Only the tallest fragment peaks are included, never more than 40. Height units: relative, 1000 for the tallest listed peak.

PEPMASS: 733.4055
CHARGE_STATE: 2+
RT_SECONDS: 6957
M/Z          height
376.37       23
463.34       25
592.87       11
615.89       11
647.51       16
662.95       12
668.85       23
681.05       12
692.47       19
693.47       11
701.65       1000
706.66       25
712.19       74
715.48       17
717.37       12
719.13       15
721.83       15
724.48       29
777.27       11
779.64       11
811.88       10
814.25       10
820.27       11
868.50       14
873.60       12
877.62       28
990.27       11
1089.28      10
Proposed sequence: (tmt)-FGQIM(ox)IENLR - 60%
Fragment assignments:
| m/z | ion |
|---|---|
| 724.48 | precursor-H2O^2 |

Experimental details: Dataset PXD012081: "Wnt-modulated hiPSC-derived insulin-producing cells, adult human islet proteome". The sample was prepared from Homo sapiens. The peptides result from digestion with trypsin. Recorded with CID fragmentation (instrument: Orbitrap Fusion). Low-resolution MS/MS; allow 0.5 m/z on fragment masses.